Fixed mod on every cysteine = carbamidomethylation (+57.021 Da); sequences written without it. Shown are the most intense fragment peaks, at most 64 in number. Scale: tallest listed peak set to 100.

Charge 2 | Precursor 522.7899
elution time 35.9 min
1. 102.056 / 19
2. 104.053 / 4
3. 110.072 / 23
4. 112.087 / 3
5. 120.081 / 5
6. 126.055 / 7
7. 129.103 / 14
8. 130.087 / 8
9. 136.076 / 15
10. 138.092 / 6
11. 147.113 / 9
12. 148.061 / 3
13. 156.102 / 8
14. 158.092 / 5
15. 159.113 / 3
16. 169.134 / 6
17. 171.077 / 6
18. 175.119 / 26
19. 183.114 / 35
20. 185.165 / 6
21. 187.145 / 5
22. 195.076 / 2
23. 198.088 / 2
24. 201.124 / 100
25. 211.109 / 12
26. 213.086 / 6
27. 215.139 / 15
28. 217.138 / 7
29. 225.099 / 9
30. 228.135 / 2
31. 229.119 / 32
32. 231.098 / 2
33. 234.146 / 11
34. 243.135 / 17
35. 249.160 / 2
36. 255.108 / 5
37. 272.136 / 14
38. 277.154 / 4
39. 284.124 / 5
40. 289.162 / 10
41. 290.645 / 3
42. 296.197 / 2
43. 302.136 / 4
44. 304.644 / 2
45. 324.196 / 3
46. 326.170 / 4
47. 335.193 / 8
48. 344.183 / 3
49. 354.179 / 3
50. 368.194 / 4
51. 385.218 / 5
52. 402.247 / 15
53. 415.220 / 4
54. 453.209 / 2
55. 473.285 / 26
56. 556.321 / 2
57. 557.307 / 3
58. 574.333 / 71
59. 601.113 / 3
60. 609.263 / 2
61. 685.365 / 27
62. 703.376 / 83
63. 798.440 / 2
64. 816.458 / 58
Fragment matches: 175.119: y1 +R | 289.162: y2 +N | 402.247: y3 +L | 473.285: y4 +A | 574.333: y5 +T | 703.376: y6 +E | 816.458: y7 +I | 229.119: b2 +EV | 158.092: y1-17 | 272.136: y2-17 | 385.218: y3-17 | 556.321: y5-18 | 557.307: y5-17 | 685.365: y6-18 | 798.440: y7-18 | 211.109: b2-18 | 324.196: b3-18 | 102.056: a1 | 201.124: a2 | 213.086: internal ET-18 | 215.139: internal IE-28 | 228.135: internal LN | 231.098: internal ET | 243.135: internal IE | 284.124: internal ETA-18 | 302.136: internal ETA | 326.170: internal IET-18 | 344.183: internal IET | 415.220: internal IETA | 112.087: imm R-17
Candidate sequences:
#1 EVIETALNR [almost certain]
Elemental formula: C44H77N13O16; Precursor error: +3.9 ppm; Share of listed intensity explained: 71%; Bond coverage: 7 of 8; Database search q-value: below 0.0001; Observed mass: 1043.565 Da; Order not shown by the fragments: E1-V2

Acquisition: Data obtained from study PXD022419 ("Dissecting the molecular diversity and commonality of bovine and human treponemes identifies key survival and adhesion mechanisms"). Conditions of this sample: material: cell pellet. The enzyme used for digestion was trypsin. Mass spectrometer used: Q Exactive.